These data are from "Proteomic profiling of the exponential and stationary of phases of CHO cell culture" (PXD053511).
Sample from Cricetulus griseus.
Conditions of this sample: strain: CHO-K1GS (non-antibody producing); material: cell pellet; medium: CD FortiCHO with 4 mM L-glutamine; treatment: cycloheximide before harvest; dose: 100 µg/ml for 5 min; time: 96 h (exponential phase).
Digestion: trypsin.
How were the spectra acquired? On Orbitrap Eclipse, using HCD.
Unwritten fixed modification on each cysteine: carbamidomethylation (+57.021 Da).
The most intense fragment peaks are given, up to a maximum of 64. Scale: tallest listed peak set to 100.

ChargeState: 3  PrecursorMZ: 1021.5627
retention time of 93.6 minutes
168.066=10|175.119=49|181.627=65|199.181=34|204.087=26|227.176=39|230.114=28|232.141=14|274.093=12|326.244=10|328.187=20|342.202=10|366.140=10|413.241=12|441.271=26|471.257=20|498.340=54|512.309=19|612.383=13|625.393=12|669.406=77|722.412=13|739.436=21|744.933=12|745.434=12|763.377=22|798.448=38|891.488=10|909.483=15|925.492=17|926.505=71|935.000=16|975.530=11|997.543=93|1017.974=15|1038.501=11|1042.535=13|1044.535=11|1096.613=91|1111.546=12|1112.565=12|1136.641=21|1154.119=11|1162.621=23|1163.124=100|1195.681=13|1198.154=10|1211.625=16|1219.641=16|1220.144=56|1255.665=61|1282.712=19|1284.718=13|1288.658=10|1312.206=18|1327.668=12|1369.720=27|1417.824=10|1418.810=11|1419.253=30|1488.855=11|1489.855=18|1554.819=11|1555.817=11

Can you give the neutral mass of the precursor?
Computed: 3061.666 Da. Method: (m/z − 1.00728) × 3.

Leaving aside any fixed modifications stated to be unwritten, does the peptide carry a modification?
No reportable modification.

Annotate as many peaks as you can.
| m/z | ion |
|---|---|
| 175.119 | y1 |
| 498.340 | y4 |
| 612.383 | y5 |
| 669.406 | y6 |
| 798.448 | y7 |
| 926.505 | y8 |
| 997.543 | y9 |
| 1096.613 | y10 |
| 1195.681 | y11 |
| 1282.712 | y12 |
| 1162.621 | y22 2+ |
| 1219.641 | y23 2+ |
| 227.176 | b2 |
| 326.244 | b3 |
| 441.271 | b4 |
| 625.393 | b6 |
| 739.436 | b7 |
| 1136.641 | b11 |
| 1417.824 | b14 |
| 1488.855 | b15 |
| 744.933 | b15 2+ |
| 909.483 | y8-NH3 |
| 1154.119 | y22-NH3 2+ |
| 722.412 | b7-NH3 |
| 925.492 | b18-H2O 2+ |
| 975.530 | b19-NH3 2+ |
| 199.181 | a2 |
| 328.187 | LVD internal |
| 745.434 | b15 2+ M+1 |
| 1489.855 | b15 M+1 |

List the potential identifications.
1. ILVDLANPSGRPALAYESVVAQEGNPILR: 98%